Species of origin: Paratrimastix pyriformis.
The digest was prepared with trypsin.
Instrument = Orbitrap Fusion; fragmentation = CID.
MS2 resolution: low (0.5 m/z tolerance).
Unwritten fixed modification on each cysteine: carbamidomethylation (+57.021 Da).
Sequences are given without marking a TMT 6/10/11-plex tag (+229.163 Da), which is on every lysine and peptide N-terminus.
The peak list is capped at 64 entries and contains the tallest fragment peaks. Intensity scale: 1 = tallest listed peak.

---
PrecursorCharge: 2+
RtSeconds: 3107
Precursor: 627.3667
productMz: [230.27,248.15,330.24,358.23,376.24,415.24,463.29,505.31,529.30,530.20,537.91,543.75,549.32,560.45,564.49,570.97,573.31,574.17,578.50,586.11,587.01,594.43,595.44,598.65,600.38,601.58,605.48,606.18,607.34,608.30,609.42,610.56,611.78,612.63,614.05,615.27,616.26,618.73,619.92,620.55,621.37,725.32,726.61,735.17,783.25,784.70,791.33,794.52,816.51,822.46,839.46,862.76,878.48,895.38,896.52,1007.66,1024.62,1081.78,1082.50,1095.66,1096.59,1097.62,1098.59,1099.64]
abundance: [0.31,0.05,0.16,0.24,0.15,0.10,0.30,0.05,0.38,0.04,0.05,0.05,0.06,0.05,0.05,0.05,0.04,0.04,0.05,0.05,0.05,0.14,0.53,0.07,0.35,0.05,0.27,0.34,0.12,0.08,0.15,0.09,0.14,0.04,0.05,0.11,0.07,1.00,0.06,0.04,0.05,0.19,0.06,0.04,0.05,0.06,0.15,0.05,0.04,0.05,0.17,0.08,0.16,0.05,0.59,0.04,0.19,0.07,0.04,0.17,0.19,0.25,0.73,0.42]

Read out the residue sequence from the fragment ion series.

The 2+ precursor ion, m/z 627.3667, has neutral mass 1252.719 Da.

Beginning at water plus a proton (19.018), read the y ions from the C-terminus:
y1 376.24: +357.22 = K(+229.16)
y2 463.29: +87.05 = S
y4 725.32: +262.03 = tentatively D + F, or D + M(+15.99), or M + M, or V + Y, order unknown
y5 839.46: +114.14 = N
y6 896.52: +57.06 = G
Subtracting the last y ion from MH+: 357.21 = Q with the terminal +229.16

b series, reading in from the N-terminus, initial value a proton (1.007):
b1 358.23: +357.22 = Q with the terminal +229.16
b2 415.24: +57.01 = G
b3 529.30: +114.06 = N
b5 791.33: +262.03 = tentatively D + F, or D + M(+15.99), or M + M, or V + Y, order unknown
b6 878.48: +87.15 = S
The last b ion falls 357.24 short of MH+ minus water, which corresponds to K(+229.16)

Putting the steps together: QGN<262.03>SK. This is not a full sequence.

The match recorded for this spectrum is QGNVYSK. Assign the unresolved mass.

VY accounts for the 262.03 gap (calc. 262.132).
Its calculated mass is 1252.718 Da, and the precursor gives 1252.719.

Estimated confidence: high
What each peak is: 330.24 = a1, 358.23 = b1, 376.24 = y1, 415.24 = b2, 463.29 = y2, 529.30 = b3, 530.20 = b3 13C, 609.42 = y3-17, 618.73 = precursor-18^2+, 725.32 = y4, 791.33 = b5, 822.46 = y5-17, 839.46 = y5, 878.48 = b6, 896.52 = y6